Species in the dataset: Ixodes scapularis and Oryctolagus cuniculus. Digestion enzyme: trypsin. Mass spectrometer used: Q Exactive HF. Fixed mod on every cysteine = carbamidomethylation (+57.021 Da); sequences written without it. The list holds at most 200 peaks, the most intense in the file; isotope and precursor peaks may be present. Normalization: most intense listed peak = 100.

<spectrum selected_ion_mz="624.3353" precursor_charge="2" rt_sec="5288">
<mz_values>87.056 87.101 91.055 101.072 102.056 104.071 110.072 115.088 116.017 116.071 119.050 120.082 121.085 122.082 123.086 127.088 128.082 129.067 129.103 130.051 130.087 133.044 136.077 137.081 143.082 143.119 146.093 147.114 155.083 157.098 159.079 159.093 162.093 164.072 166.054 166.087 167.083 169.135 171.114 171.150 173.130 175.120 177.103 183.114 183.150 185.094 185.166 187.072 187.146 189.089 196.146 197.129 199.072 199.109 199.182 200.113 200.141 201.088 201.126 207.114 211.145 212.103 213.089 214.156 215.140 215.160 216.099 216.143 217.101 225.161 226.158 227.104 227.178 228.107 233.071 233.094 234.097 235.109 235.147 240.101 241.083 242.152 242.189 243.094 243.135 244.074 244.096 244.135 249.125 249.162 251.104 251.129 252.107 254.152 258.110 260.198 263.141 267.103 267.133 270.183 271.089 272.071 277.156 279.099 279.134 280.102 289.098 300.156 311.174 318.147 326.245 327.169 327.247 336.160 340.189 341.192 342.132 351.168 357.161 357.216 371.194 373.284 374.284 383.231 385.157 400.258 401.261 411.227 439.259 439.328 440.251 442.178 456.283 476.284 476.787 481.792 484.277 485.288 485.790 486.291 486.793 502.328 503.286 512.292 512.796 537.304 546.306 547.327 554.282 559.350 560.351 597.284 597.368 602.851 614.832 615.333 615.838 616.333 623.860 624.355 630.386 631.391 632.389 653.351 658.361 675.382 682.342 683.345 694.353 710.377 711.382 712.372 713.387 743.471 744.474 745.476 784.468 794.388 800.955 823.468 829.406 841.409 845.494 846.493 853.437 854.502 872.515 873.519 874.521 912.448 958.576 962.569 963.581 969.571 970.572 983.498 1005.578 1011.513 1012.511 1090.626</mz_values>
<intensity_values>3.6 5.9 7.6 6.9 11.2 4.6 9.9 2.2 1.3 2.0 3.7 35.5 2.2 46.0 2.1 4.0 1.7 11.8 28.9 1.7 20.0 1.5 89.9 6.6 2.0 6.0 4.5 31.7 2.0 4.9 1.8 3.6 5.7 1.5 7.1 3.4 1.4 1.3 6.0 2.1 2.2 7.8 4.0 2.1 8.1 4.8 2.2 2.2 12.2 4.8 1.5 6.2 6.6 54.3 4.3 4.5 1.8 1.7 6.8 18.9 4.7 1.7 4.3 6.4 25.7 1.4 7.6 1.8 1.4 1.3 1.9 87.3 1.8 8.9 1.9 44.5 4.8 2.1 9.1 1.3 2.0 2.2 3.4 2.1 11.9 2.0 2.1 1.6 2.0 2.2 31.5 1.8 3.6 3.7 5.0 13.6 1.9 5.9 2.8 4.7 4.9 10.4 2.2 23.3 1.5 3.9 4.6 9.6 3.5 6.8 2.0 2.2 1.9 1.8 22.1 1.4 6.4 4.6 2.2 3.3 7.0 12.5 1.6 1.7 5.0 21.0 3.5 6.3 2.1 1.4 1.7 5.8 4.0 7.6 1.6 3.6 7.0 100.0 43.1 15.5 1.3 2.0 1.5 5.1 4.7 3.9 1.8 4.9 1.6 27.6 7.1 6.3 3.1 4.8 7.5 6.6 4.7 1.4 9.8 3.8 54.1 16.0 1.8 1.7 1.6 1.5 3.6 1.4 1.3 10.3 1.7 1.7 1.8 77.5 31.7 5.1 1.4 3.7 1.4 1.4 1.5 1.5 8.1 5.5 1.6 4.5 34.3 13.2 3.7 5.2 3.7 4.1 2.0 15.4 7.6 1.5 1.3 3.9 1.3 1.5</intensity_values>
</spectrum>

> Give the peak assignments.
147.11 = y1; 260.20 = y2; 373.28 = y3; 502.33 = y4; 559.35 = y5; 630.39 = y6; 743.47 = y7; 872.52 = y8; 969.57 = y9; 485.29 = y9 2+; 279.10 = b2; 129.10 = y1-H2O; 130.09 = y1-NH3; 242.19 = y2-H2O; 854.50 = y8-H2O; 476.28 = y9-H2O 2+; 251.10 = a2; 101.07 = int AG-CO; 129.07 = int AG; 159.08 = int GE-CO; 185.09 = int DP-CO; 187.07 = int GE; 199.11 = int PE-CO; 199.18 = int LL-CO; 213.09 = int DP; 215.14 = int EL-CO; 227.10 = int PE; 227.18 = int LL; 240.10 = int AGE-H2O; 242.15 = int LAG; 243.14 = int EL; 258.11 = int AGE; 300.16 = int GEL; 340.19 = int PEL; 342.13 = int DPE; 371.19 = int ELAG; 411.23 = int PELA; 102.06 = E immonium; 136.08 = Y immonium; 137.08 = Y immonium 13C; 200.11 = int PE-CO 13C; 216.14 = int EL-CO 13C; 228.11 = int PE 13C; 252.11 = a2 13C; 280.10 = b2 13C; 341.19 = int PEL 13C; 374.28 = y3 13C; 476.79 = y9-H2O 2+ 13C; 485.79 = y9 2+ 13C; 486.29 = y9 2+ 13C2; 486.79 = y9 2+ 13C3; 560.35 = y5 13C; 631.39 = y6 13C; 632.39 = y6 13C2; 744.47 = y7 13C; 745.48 = y7 13C2; 873.52 = y8 13C; 874.52 = y8 13C2; 970.57 = y9 13C

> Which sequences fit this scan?
YDPELAGELLK
Estimated probability: 0.99

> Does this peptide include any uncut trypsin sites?
None were missed.

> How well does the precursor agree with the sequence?
Theory gives m/z 624.3295; the error is then +9.2 ppm.

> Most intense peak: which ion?
That's y9 2+ at m/z 485.288, in other words the last 9 residues (PELAGELLK), charge 2+.